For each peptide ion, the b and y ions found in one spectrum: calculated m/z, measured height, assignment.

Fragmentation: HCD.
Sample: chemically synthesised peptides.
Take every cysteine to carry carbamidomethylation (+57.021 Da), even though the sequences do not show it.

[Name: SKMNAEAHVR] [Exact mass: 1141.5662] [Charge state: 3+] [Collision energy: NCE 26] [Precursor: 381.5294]
#m/z  rel. int.  Annotation
175.119  30  y1
206.127  38  y3^2
216.134  37  b2
241.645  41  y4^2
274.187  32  y2
306.167  8  y5^2
341.685  24  y6^2
347.175  30  b3
398.707  45  y7^2
411.246  46  y3
435.200  13  b8^2
464.227  100  y8^2
482.283  70  y4
528.274  9  y9^2
532.255  13  b5
611.326  41  y5
661.297  8  b6
682.363  57  y6
796.406  36  y7
END

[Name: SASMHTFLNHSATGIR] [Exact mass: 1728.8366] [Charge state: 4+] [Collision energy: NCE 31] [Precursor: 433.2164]
#m/z  rel. int.  Annotation
159.076  33  b2
175.119  20  y1
345.224  9  y3
371.204  18  y7^2
428.225  7  y8^2
446.272  25  y4
451.906  16  y12^3
495.586  3  y13^3
517.309  68  y5
519.249  7  b15^3
524.596  7  y14^3
548.275  5  y15^3
558.301  14  y10^2
604.341  100  y6
608.825  28  y11^2
677.355  15  y12^2
741.400  18  y7
855.443  16  y8
968.527  7  y9
1115.596  6  y10
1216.643  3  y11
END

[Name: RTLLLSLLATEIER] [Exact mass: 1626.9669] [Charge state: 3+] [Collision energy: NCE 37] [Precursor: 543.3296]
#m/z  rel. int.  Annotation
175.119  42  y1
299.208  7  b5^2
304.162  9  y2
342.724  5  b6^2
371.240  9  b3
417.246  31  y3
484.324  29  b4
546.288  22  y4
597.408  21  b5
647.336  72  y5
684.440  74  b6
718.373  100  y6
797.524  87  b7
831.457  40  y7
910.608  15  b8
981.646  5  b9
END

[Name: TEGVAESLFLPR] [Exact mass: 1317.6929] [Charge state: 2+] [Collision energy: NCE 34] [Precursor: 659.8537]
#m/z  rel. int.  Annotation
175.119  31  y1
231.098  62  b2
272.172  31  y2
288.119  83  b3
385.256  17  y3
387.187  7  b4
431.245  2  y7^2
532.324  21  y4
645.408  12  y5
732.440  44  y6
861.483  38  y7
932.520  100  y8
1031.588  10  y9
1088.610  53  y10
END

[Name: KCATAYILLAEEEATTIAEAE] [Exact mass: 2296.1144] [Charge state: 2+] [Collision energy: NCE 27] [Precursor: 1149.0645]
#m/z  rel. int.  Annotation
148.060  12  y1
219.098  33  y2
348.140  10  y3
360.170  5  b3
419.177  36  y4
461.218  12  b4
532.261  50  y5
553.307  5  b10^2
617.829  12  b11^2
633.309  19  y6
682.350  17  b12^2
695.318  38  b6
734.357  5  y7
746.871  36  b13^2
782.390  43  b14^2
805.394  10  y8
808.402  86  b7
832.914  12  b15^2
883.438  14  b16^2
921.486  71  b8
934.436  7  y9
975.498  12  b18^2
1034.570  100  b9
1040.019  14  b19^2
1063.479  5  y10
1075.538  21  b20^2
1105.607  60  b10
1192.522  5  y11
1234.650  24  b11
1263.559  10  y12
1363.693  12  b12
END

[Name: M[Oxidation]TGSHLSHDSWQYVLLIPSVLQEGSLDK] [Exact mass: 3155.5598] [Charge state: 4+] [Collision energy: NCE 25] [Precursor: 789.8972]
#m/z  rel. int.  Annotation
147.113  2  y1
262.140  2  y2
445.235  1  y8^2
462.256  3  y4
516.218  2  b13^3
519.277  5  y5
549.240  9  b14^3
586.812  91  y11^2
586.935  17  b15^3
624.630  9  b16^3
643.354  6  y12^2
648.320  7  y6
662.324  5  b17^3
692.291  7  b12^2
773.823  28  b13^2
776.378  11  y7
823.357  63  b14^2
879.899  100  b15^2
889.463  14  y8
936.441  74  b16^2
988.531  4  y9
992.983  27  b17^2
1075.563  6  y10
1172.616  74  y11
1285.700  4  y12
1398.784  1  y13
END

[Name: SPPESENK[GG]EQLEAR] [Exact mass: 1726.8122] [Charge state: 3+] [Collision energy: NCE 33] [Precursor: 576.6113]
#m/z  rel. int.  Annotation
175.119  13  y1
185.092  35  b2
246.156  28  y2
282.145  4  b3
375.199  30  y3
411.187  6  b4
488.283  39  y4
494.265  5  y7^2
551.286  4  y8^2
616.341  52  y5
627.262  2  b6
659.323  12  y10^2
723.845  4  y11^2
741.305  3  b7
745.384  50  y6
772.371  100  y12^2
820.897  5  y13^2
983.443  2  b8
987.522  11  y7
1101.565  12  y8
1230.607  5  y9
1317.639  19  y10
1446.682  3  y11
END

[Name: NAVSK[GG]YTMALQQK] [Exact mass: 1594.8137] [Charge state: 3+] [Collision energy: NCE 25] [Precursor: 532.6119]
#m/z  rel. int.  Annotation
147.113  13  y1
186.087  49  b2
275.171  16  y2
285.156  36  b3
294.179  4  y5^2
359.699  8  y6^2
372.188  4  b4
403.230  17  y3
410.223  7  y7^2
516.314  41  y4
540.761  4  b9^2
587.351  82  y5
597.303  7  b10^2
612.824  20  y9^2
656.340  91  y10^2
705.874  100  y11^2
718.392  65  y6
741.393  37  y12^2
819.439  32  y7
878.437  11  b7
982.503  30  y8
END

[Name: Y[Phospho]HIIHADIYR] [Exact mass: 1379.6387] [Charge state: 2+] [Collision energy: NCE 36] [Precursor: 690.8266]
#m/z  rel. int.  Annotation
175.119  19  y1
338.182  4  y2
381.096  100  b2
387.698  3  y6^2
451.266  25  y3
465.697  7  b7^2
494.180  34  b3
566.293  6  y4
569.312  6  y9^2
607.264  7  b4
637.330  15  y5
744.323  1  b5
774.389  47  y6
887.473  53  y7
930.387  6  b7
1000.557  33  y8
1043.471  1  b8
END